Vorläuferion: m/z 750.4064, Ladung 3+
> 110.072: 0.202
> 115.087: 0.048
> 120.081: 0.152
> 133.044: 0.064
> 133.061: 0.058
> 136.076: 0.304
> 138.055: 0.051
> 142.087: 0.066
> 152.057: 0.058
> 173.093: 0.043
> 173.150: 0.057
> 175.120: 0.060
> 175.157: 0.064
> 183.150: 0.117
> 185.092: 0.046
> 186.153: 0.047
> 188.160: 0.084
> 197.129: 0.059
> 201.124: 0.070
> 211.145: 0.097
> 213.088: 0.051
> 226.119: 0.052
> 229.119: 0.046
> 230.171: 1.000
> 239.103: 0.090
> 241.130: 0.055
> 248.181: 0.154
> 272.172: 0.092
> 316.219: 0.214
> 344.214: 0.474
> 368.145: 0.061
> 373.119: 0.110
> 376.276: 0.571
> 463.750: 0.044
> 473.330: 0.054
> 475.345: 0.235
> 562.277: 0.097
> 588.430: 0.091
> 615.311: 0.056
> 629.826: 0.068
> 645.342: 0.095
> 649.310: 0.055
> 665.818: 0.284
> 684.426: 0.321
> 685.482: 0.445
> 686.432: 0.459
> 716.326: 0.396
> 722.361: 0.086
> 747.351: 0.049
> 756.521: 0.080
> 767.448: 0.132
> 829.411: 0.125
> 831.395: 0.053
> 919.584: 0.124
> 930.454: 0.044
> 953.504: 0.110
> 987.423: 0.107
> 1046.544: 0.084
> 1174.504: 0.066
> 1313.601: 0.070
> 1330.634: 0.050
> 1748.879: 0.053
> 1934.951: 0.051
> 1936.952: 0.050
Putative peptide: [TMT6plex]-NPC[Carbamidomethyl]N[Deamidated]ITREDYAPLVK[TMT6plex] 0.99
Mods: a TMT 6/10/11-plex tag on the N-terminus, carbamidomethylation on C3, deamidation on N4 and a TMT 6/10/11-plex tag on K15
Formula: C93[13C]8H163N23[15N]2O30S
Calculated mass: 2248.1927 Da
Precursor error: +2.1 ppm
Organism: Mus musculus
Neutral mass: 2248.197 Da
Stretches of unproven order: P2-N4, R7-D9
What each peak is: cleaved tag at 230.171 | y1 at 376.276 | b1 at 344.214 | y4 at 685.482 | b4 at 716.326 | imm(Y) at 136.076 | b9(2+) at 665.818 | y2 at 475.345 | a1 at 316.219 | y11(2+) at 767.448 | b5 at 829.411 | y6 at 919.584 | int PL-CO at 183.150 | y14(2+) at 953.504 | int PC[Carbamidomethyl]N[Deamidated] at 373.119 | int PL at 211.145 | y3 at 588.430 | y5 at 756.521 | b9-NH3 at 1313.601 | int N[Deamidated]I-CO at 201.124 | imm(C(cam)) at 133.044 | b12(2+) at 831.395 | b9 at 1330.634 | b10(2+) at 747.351 | int N[Deamidated]I at 229.119 | b6 at 930.454

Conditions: This sample is of Mus musculus origin. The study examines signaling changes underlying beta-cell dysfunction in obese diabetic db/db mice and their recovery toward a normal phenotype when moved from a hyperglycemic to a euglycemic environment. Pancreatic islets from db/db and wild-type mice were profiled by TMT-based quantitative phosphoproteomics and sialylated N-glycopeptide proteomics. Experimental condition: strain: C57BL/6J; material: pancreatic islets.